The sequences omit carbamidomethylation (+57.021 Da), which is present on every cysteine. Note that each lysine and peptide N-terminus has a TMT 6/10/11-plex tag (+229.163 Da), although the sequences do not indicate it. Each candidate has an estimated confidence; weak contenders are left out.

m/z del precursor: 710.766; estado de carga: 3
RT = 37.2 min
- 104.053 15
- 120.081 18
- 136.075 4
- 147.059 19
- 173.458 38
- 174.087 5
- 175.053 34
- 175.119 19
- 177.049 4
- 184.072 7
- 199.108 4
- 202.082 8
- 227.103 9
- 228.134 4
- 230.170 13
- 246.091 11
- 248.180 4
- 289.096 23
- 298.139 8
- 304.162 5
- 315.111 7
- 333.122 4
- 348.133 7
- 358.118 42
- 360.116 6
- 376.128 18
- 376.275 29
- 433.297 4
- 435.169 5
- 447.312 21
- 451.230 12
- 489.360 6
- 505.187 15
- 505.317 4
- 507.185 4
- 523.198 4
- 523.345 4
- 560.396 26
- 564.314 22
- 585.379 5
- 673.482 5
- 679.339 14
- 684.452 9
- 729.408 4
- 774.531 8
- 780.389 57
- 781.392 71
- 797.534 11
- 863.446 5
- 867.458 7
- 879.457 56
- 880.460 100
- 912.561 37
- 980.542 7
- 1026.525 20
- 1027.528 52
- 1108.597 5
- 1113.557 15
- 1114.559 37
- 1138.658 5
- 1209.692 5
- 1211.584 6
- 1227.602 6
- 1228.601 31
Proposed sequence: ELLVLDPEAFTILAK - very high
Modified residues: only the fixed ones | Chemical formula: C95[13C]8H170N18[15N]2O27 | Monoisotopic mass: 2129.2753 Da | Bond coverage: 11 of 14 | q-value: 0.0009 | Precursor neutral mass: 2129.276 Da
Peak identities: 376.275 [y1], 447.312 [y2], 560.396 [y3], 673.482 [y4], 774.531 [y5], 585.379 [b3], 684.452 [b4], 797.534 [b5], 912.561 [b6], 1138.658 [b8], 1209.692 [b9], 120.081 [immonium F], 230.170 [tag ion]

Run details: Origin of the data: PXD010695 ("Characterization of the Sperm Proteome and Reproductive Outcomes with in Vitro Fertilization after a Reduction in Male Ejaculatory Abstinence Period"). The sample derives from Homo sapiens. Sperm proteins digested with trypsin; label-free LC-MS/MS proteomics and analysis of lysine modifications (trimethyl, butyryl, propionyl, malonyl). Recorded for this sample: material: sperm from semen; clinical group: normal. Proteins were proteolysed with trypsin. The mass spectrometer used was Orbitrap Fusion, with HCD as the fragmentation method.